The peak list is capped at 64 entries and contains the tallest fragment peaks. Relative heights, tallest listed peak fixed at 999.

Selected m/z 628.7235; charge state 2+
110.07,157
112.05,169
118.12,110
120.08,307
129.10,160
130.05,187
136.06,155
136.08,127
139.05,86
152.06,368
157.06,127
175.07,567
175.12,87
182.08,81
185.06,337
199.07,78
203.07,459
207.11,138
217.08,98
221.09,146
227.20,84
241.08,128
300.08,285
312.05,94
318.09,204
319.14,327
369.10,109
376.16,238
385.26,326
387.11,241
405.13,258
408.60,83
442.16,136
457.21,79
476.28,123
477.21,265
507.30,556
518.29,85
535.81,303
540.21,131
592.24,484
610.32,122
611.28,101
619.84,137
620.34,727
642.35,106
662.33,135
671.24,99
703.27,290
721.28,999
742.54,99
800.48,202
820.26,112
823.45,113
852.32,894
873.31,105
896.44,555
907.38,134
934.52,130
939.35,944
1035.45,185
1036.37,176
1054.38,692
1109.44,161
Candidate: DSDSMEDTGHY
Assignment confidence: 99%
Calculated mass: 1255.4299 Da | Intensity explained: 52% | Bond coverage: 9 of 10 | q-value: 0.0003 | Protein match: DDB1- and CUL4-associated factor 8 (DCAF8, Q5TAQ9) | Organism: Homo sapiens | Order not shown by the fragments: D1-S2
Ion assignments:
immonium H 110.07
immonium Y 136.08
a2 175.07
y1 182.08
b2-H2O 185.06
int. DT-H2O 199.07
b2 203.07
int. DT 217.08
b3-H2O 300.08
b3 318.09
y2 319.14
y3 376.16
b4-H2O 387.11
b4 405.13
y4 477.21
y5 592.24
y6-H2O 703.27
y6 721.28
y7 852.32
y8 939.35
y9-H2O 1036.37
y9 1054.38

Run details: Source organism: Homo sapiens. Experimental condition: material: primary tumor tissue (rectum); clinical group: rectum adenocarcinoma; extract: HLA class I peptides (W6/32 immunoprecipitation). Protease: none. Tandem mass spectra were obtained on Orbitrap Ascend.